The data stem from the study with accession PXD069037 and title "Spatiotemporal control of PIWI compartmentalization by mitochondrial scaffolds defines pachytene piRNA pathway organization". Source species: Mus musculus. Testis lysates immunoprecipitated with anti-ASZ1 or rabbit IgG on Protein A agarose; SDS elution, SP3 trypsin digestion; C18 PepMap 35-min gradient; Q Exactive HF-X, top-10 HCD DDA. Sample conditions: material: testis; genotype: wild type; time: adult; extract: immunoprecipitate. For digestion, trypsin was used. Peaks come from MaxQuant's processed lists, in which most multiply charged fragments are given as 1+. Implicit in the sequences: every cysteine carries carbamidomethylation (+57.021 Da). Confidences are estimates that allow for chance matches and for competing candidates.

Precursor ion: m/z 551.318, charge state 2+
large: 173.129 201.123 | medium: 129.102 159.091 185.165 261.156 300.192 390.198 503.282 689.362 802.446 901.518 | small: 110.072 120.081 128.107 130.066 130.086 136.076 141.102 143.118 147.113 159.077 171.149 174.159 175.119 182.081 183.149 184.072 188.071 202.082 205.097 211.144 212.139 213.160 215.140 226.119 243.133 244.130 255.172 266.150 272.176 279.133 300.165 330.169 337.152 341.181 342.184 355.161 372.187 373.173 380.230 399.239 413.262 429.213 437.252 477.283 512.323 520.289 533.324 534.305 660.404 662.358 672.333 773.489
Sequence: SIVIWIENK
ID confidence: 0.99
Other possibilities: -
PTMs: none; Formula: C52H84N12O14; Theoretical neutral mass: 1100.6230 Da; Matched intensity: 73%; Bond coverage: 7 of 8; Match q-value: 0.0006; Protein: RNA helicase Mov10l1 (Mov10l1, Q99MV5); Position in protein: 237-245; Residues the ladder does not order: S1-I2
Annotated peaks: 173.129 -> a2+ | 201.123 -> b2+ | 689.362 -> y5+ | 901.518 -> y7+ | 261.156 -> y2+ | 802.446 -> y6+ | 185.165 -> internal-IV-CO | 129.102 -> y1-H2O+ | 503.282 -> y4+ | 300.192 -> b3+ | 390.198 -> y3+ | 159.091 -> imm W | 372.187 -> y3-H2O+ | 399.239 -> internal-VIW | 147.113 -> y1+ | 213.160 -> internal-IV | 130.086 -> y1-NH3+ | 429.213 -> internal-WIE | 243.133 -> internal-IE | 244.130 -> y2-NH3+ | 373.173 -> y3-NH3+ | 512.323 -> internal-IVIW | 672.333 -> y5-NH3+ | 215.140 -> internal-IE-CO